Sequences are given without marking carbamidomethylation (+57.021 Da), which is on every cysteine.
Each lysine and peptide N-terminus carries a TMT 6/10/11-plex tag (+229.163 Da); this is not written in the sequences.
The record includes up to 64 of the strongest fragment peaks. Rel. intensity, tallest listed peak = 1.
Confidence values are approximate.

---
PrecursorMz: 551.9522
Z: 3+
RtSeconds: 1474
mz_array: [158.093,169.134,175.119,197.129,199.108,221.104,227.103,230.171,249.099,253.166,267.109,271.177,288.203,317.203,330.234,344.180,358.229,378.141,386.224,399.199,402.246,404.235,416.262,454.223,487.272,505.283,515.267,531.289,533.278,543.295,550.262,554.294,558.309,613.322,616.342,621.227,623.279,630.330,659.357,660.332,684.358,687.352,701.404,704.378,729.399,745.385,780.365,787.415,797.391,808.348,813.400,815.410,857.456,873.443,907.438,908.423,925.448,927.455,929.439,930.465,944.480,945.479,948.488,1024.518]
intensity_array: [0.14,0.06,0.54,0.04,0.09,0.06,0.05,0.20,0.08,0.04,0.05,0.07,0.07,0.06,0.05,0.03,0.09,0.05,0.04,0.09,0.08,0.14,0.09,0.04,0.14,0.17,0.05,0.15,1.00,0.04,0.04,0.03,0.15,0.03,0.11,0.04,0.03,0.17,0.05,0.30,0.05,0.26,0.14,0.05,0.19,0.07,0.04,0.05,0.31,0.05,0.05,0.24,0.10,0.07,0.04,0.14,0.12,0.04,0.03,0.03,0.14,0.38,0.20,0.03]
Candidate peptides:
1) SSEPVQHEENIR, secure, 99%
PTMs: only the fixed ones
Precursor error: +1.6 ppm
Explained intensity: 63%
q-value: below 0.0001
From protein: Tight junction protein 2 (Tjp2, Q9Z0U1)
Residues whose order the peaks leave open: none
Peak annotations: b3+ 533.278 | y1+ 175.119 | y6+ 797.391 | y5+ 660.332 | tag ion 230.171 | b5+ 729.399 | a3+ 505.283 | b4+ 630.330 | y4+ 531.289 | a5+ 701.404 | y7-NH3+ 908.423 | b2+ 404.235 | y1-NH3+ 158.093 | y7+ 925.448 | b6+ 857.456 | internal EP-CO 199.108 | y6++ 399.199 | internal HE-H2O 249.099 | y3+ 402.246 | y2+ 288.203 | y2-NH3+ 271.177 | internal PV-CO 169.134 | b1+ 317.203 | internal HE 267.109 | internal EP 227.103 | b3-H2O+ 515.267 | b2-H2O+ 386.224 | y7-H2O++ 454.223 | y6-NH3+ 780.365 | internal PV 197.129 | y7-H2O+ 907.438 | y8+ 1024.518
Likely interfering peptide: QEAEQLR, 2+, precursor 551.81. Ions: y3+ 416.262 | b2+ 487.272 | b3+ 558.309 | y5+ 616.342 | b4+ 687.352 | y6+ 745.385 | b5+ 815.410

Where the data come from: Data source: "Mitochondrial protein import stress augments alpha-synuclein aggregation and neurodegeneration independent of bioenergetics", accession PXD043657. The sample was sourced from Mus musculus. Triton X-100 insoluble spinal cord fraction, EasyPep trypsin/Lys-C digestion, TMT labelling, pooled, high-pH reversed-phase fractionation into 8 fractions, 135 min nanoLC gradient, Orbitrap Fusion Lumos, MS2 at 50k resolution. Recorded for this sample: material: spinal cord, Triton X-100 insoluble fraction; extract: 0.5% Triton X-100 insoluble fraction. Digestion enzyme: trypsin. Instrument = Orbitrap Fusion Lumos.